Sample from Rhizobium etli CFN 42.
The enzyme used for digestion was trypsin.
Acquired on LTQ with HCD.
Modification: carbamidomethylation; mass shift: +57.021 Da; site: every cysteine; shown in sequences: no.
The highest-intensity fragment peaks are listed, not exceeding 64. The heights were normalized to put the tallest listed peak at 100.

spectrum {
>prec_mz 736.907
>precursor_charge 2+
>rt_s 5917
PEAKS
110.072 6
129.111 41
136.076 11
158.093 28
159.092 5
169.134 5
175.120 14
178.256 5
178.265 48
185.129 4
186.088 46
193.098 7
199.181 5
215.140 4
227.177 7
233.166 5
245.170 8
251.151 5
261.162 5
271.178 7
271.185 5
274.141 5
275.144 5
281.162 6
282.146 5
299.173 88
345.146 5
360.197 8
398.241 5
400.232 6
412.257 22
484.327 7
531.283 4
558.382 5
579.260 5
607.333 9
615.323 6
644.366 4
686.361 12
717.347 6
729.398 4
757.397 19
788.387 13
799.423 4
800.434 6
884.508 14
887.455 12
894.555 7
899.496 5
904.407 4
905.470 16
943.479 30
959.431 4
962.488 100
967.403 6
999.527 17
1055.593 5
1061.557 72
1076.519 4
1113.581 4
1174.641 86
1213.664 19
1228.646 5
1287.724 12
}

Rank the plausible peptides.
NAILVGGIRPHYY
ID confidence: confident, 99%

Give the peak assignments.
110.072 Imm-H
136.076 Imm-Y
158.093 a2
185.129 AI internal
186.088 b2
199.181 IL-CO internal
227.177 IL internal
271.178 a3
281.162 b3-H2O
282.146 b3-NH3
299.173 b3
345.146 y2
412.257 b4
531.283 y9^2+
579.260 y4
644.366 y11^2+
894.555 b9
905.470 y7
962.488 y8
1061.557 y9
1174.641 y10
1287.724 y11

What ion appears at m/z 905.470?
mz=905.470; ion=y7; description=the last 7 residues (GIRPHYY), charge 1+

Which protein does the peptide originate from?
Dihydroorotase (pyrC, Q2KCZ6), residues 205 to 217.

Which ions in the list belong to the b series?
b2, b3, b4 and b9.

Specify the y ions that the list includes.
y2, y4, y7, y8, y9, y10 and y11.